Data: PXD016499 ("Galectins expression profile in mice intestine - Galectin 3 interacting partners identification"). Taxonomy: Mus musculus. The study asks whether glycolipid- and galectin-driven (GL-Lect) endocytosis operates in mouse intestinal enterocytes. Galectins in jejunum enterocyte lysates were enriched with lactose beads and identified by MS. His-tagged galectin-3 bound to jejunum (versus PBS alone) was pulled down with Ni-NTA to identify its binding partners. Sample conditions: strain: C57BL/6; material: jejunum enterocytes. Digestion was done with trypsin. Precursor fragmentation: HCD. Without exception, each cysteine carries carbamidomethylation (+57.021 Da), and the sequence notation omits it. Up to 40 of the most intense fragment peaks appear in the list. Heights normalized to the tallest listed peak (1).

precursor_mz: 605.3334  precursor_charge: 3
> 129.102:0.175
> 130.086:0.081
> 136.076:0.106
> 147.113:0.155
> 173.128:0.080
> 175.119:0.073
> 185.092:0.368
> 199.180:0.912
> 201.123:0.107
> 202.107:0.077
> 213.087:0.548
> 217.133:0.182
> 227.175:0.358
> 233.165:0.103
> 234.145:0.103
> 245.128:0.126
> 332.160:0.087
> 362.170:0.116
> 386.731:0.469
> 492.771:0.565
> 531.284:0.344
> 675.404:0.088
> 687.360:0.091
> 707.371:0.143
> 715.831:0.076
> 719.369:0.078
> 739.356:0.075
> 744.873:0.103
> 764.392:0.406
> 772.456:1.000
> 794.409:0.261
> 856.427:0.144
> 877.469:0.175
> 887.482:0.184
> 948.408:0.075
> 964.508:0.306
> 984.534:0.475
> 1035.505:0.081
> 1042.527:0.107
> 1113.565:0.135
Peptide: LIVDFLASVHNTDNKK (confidence 0.99)
Elemental formula: C81H132N22O25 | Monoisotopic mass: 1812.9734 Da | Backbone bonds with an ion: 8 of 15 | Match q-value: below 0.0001 | Species: Mus musculus | Neutral mass: 1812.978 Da
Peaks accounted for: {"129.102": "y(1)-H2O+", "130.086": "y(1)-NH3+", "147.113": "y(1)+", "199.180": "a(2)+", "227.175": "b(2)+", "362.170": "int(VDF)", "687.360": "y(12)++", "719.369": "y(6)+", "744.873": "y(13)++", "772.456": "b(7)+", "794.409": "y(14)++", "856.427": "y(7)+", "1042.527": "y(9)+", "1113.565": "y(10)+"}
Further peaks fit a co-eluting peptide: FPSLGPYNVSK [z=2] - y(2)+ 234.145, b(2)+ 245.128, b(3)+ 332.160, y(6)+ 707.371, y(7)+ 764.392, y(9)+ 964.508